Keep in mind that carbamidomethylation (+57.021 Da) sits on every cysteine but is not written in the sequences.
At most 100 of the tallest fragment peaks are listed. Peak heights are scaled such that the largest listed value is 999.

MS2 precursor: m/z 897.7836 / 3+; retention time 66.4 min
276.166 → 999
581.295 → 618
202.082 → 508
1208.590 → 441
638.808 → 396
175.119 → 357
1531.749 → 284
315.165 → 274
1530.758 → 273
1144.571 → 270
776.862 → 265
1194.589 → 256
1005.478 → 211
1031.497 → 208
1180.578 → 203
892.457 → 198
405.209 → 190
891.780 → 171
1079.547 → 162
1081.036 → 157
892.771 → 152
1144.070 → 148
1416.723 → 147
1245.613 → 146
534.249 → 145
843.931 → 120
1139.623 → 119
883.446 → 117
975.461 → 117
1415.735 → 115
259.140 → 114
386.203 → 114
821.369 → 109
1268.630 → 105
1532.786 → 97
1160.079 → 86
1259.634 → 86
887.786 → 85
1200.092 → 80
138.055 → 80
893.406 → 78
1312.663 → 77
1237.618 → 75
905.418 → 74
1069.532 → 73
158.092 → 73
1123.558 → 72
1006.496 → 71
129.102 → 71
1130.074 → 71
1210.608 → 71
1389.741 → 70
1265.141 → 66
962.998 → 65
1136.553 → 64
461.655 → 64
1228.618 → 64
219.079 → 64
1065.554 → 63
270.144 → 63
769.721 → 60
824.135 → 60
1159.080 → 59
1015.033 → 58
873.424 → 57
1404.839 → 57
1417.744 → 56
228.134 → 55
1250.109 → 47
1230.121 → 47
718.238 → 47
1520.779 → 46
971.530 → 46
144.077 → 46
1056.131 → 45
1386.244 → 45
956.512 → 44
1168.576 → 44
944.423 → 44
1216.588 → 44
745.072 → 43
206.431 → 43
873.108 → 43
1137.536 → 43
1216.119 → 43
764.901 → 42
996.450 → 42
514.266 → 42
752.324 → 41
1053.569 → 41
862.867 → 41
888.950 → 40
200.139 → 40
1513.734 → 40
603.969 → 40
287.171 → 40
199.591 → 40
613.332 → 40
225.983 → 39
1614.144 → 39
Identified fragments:
  276.166 y2
  581.295 y10(2+)
  202.082 b2
  1208.590 b21(2+)
  638.808 y11(2+)
  175.119 y1
  1531.749 b13 iso1
  315.165 b3
  1530.758 b13
  1144.571 y10-17
  776.862 y13(2+)
  1005.478 y9
  1031.497 y17-17(2+)
  1180.578 y20-17(2+)
  405.209 y3
  891.780 prec-18(3+)
  1079.547 b19(2+)
  1081.036 y18-17(2+)
  1144.070 b20(2+)
  1245.613 y21(2+)
  534.249 y4
  843.931 b14(2+)
  1139.623 b10
  1415.735 b12
  259.140 y2-17
  386.203 b4
  821.369 y7
  1200.092 b21-17(2+)
  905.418 y15(2+)
  158.092 y1-17
  1006.496 b18-17(2+)
  962.998 b17-17(2+)
  1015.033 b18(2+)
  228.134 internal NL
  1250.109 b22-18(2+)
  514.266 b5
  200.139 internal NL-28
  1513.734 b13-17
  287.171 a3
  613.332 b6
Top hit: SNLAQVIRQEFEDRLAASEEETR, 99%
Modified residues: none; Calculated monoisotopic mass: 2690.3260 Da; Precursor error: +1.1 ppm; Explained intensity: 66%; Backbone bonds with an ion: 16 of 22; Protein match: Centrosomal protein of 131 kDa (CEP131, Q9UPN4); Protein's organism: Homo sapiens

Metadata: The sample under study is from Homo sapiens. Sample conditions: clinical group: histologically normal; time: fetal; material: ovary; extract: basic reversed-phase peptide fractionation; method: basic reversed-phase fractionation, LTQ Orbitrap Elite; fraction: 19. Enzyme: trypsin. How were the ions fragmented? By HCD.